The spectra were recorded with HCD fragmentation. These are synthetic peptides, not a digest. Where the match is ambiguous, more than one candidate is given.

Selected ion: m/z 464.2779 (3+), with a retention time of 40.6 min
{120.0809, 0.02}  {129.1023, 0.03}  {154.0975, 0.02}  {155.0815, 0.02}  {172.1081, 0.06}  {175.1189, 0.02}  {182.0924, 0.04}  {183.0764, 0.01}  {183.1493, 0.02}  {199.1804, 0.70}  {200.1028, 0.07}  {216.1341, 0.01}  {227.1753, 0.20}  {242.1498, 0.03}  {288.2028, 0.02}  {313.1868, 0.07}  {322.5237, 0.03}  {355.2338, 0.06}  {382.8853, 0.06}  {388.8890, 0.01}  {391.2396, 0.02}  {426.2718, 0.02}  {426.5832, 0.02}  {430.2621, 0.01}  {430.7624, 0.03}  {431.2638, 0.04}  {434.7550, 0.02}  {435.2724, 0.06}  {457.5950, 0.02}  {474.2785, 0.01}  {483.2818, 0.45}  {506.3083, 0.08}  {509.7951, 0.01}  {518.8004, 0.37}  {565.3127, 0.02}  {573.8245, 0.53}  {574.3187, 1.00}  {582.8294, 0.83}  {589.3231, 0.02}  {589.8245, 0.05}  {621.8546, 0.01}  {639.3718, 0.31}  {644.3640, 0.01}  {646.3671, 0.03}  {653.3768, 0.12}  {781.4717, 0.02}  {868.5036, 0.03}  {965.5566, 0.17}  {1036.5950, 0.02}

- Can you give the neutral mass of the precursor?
  Neutral mass = 3 × (m/z − 1.00728) = 1389.812 Da.

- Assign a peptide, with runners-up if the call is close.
  LIQAPSKFAFLR
Posterior probability: 99%

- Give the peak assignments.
  574.3187 → y10-NH3++
582.8294 → y10++
199.1804 → a2
573.8245 → y10-H2O++
483.2818 → y8++
518.8004 → y9++
639.3718 → y11++
227.1753 → b2
965.5566 → y8
653.3768 → y5
506.3083 → y4
200.1028 → internal-QA
313.1868 → internal-IQA
355.2338 → b3
435.2724 → y3
172.1081 → internal-QA-CO
242.1498 → internal-IQ
868.5036 → y7
391.2396 → y6++
175.1189 → y1
434.7550 → y7++
426.5832 → y11+++
1036.5950 → y9
120.0809 → immonium F
781.4717 → y6
426.2718 → b4
288.2028 → y2
388.8890 → y10+++
474.2785 → y8-H2O++
509.7951 → y9-H2O++
216.1341 → internal-SK